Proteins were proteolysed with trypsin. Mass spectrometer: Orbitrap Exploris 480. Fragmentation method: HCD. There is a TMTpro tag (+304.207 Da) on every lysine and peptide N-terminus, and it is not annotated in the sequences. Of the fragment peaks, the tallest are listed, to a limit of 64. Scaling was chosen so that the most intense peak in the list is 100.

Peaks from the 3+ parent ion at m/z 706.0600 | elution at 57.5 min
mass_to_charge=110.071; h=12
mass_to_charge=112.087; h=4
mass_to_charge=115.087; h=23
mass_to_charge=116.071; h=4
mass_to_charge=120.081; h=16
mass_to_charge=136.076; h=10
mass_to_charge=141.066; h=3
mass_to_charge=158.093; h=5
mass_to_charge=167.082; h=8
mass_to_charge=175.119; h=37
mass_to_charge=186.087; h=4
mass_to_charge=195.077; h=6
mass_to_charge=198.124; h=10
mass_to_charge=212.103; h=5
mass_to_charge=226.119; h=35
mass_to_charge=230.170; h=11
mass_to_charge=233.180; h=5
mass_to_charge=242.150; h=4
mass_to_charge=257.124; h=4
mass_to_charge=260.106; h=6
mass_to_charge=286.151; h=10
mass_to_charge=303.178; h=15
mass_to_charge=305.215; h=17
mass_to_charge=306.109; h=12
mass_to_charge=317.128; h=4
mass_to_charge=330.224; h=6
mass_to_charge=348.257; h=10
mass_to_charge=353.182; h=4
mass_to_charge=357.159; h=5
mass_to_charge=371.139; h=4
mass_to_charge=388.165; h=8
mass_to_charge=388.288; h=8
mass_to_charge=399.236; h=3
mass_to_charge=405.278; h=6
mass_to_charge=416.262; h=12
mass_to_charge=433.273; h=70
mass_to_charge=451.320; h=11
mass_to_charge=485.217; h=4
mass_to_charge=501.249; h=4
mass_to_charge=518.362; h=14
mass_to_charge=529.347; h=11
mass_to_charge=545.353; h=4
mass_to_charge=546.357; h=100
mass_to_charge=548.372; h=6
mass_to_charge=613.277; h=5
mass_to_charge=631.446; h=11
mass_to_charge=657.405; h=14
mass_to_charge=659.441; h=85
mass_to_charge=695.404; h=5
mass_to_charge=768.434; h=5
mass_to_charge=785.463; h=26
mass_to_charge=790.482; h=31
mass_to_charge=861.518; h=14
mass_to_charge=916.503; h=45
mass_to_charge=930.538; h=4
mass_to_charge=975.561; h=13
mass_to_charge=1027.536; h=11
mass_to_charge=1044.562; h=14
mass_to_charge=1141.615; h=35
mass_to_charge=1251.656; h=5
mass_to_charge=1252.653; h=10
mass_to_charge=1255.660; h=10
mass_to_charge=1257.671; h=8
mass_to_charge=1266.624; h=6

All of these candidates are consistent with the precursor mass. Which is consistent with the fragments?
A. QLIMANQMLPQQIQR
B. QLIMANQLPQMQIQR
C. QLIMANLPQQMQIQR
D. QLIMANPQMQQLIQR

Answer: D
Matched fragment ions of the b and y series: 11 for A, 11 for B, 11 for C and 16 for D.

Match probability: 0.99
Peak identities: y1 175.119, y2 303.178, y3 416.262, y4 529.347, y5 657.405, y6 785.463, y7 916.503, y8 1044.562, y9 1141.615, y10 1255.660, b1 433.273, b2 546.357, b3 659.441, b4 790.482, b5 861.518, b6 975.561, y1-NH3 158.093, y2-NH3 286.151, y3-NH3 399.236, y6-NH3 768.434, y8-NH3 1027.536, a1 405.278, a2 518.362, a3 631.446, int. AN 186.087, int. PQ-CO 198.124, int. NP 212.103, int. PQ 226.119, int. QL 242.150, int. QQ 257.124, int. QM 260.106, int. MAN 317.128, int. PQM 357.159, int. QMQ 388.165, int. PQMQ 485.217, int. MQQL 501.249, int. PQMQQ 613.277, imm R-NH3 112.087, intact tag 305.215